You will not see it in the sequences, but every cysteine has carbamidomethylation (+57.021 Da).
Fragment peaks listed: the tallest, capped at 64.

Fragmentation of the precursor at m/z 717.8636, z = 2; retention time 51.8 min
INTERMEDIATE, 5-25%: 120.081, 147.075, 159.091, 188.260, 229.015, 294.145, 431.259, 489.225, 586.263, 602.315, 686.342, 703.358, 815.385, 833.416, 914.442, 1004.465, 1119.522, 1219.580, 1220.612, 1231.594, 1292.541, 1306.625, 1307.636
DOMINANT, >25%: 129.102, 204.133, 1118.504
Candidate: KSASDLTWDNLKG 99%
PTMs: none
Monoisotopic mass: 1433.7151 Da
Error: -1.7 ppm
Share of listed intensity explained: 48%
Bond coverage: 8 of 12
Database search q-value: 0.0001
Order not fixed by the main ion series: A3-D5, W8-D9, K12-G13
Peak identities: 204.133 y2 | 431.259 y4 | 833.416 y7 | 1219.580 y11 | 1306.625 y12 | 489.225 b5 | 602.315 b6 | 703.358 b7 | 1004.465 b9 | 1118.504 b10 | 1231.594 b11 | 686.342 b7-NH3 | 159.091 Imm-W | 1307.636 y12 isotope

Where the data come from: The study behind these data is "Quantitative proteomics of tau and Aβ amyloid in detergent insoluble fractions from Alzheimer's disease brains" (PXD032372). The sample was obtained from Homo sapiens. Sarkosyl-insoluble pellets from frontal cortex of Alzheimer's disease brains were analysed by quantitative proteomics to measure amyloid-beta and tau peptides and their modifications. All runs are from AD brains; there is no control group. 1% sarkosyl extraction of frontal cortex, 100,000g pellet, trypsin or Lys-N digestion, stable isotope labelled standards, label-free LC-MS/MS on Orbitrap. Conditions of this sample: material: frontal cortex; clinical group: Alzheimer's disease. Proteolysis: Lys-N. Instrument: Orbitrap Eclipse; fragmentation: HCD.